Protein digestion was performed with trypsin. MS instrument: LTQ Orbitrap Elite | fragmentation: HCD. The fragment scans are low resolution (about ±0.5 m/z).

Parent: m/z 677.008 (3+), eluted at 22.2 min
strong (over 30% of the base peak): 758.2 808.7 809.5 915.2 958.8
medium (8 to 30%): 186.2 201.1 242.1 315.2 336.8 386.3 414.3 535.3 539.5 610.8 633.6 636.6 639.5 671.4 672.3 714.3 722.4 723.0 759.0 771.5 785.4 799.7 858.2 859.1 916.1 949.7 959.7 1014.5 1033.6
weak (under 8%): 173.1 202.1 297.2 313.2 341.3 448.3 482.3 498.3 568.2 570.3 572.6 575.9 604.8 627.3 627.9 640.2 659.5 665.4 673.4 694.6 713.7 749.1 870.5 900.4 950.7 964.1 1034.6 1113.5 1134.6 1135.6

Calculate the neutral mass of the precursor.
That works out to 2028.002 Da: (m/z − 1.00728) × 3.

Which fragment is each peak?
y5: 535.3
y6: 672.3
y6++: 336.8
y7: 771.5
y8: 870.5
y9: 1033.6
y10: 1134.6
y11++: 636.6
y13++: 722.4
y15++: 808.7
y15+++: 539.5
y16++: 858.2
y17++: 915.2
y18++: 958.8
y18+++: 639.5
b2: 201.1
b3: 315.2
b4: 414.3
y11-H2O++: 627.3
b3-H2O: 297.2
b5-NH3: 498.3
a2: 173.1
y7++ or a4: 386.3
y14++ or b8: 758.2
y6 isotope: 673.4
y9 isotope: 1034.6
y10 isotope: 1135.6

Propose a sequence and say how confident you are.
1) ISNVTAGDHTYVVHSVSSR (99%)

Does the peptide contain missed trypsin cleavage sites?
None present.